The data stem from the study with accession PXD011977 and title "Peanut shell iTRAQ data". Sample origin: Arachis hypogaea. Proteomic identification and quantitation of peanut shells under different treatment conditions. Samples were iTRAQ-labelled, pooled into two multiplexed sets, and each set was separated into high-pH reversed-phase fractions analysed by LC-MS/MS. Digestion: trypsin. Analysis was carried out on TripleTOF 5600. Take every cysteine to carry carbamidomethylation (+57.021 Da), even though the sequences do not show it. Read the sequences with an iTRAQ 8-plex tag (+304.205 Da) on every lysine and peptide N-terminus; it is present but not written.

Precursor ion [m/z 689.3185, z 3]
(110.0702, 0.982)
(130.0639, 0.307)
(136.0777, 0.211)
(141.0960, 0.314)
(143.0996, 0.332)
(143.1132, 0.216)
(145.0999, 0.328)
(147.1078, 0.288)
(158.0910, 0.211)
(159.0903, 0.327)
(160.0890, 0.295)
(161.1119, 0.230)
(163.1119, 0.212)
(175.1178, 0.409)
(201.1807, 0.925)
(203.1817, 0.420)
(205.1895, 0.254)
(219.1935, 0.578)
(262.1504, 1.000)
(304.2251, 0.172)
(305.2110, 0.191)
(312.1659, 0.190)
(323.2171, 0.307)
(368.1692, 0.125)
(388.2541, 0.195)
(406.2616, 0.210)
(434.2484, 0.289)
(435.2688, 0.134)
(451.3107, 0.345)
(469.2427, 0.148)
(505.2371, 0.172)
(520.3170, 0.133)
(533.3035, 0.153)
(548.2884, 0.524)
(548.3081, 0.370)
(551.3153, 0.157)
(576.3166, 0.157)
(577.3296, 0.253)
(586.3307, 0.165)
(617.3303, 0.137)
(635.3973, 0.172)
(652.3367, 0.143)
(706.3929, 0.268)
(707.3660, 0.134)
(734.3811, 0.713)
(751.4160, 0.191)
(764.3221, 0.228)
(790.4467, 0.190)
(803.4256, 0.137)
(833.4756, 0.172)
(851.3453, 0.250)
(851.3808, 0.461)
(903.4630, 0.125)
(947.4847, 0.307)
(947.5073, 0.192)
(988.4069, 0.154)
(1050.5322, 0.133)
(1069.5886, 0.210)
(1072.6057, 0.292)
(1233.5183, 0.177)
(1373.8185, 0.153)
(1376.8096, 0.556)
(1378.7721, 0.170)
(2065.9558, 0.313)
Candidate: ENWVNMHSMQQDSR
ID confidence: 99%
Intensity explained: 36% | Bonds covered: 11 of 13 | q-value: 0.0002 | Measured neutral mass: 2064.934 Da
Fragment assignments:
y1: 175.1178
y2: 262.1504
y4: 505.2371
y6: 764.3221
y7: 851.3808
y8: 988.4069
y10: 1233.5183
b1: 434.2484
b2: 548.2884
b3: 734.3811
b5: 947.4847
y1-NH3: 158.0910
a1: 406.2616
a3: 706.3929
imm(H): 110.0702
imm(W): 159.0903
tag ion: 305.2110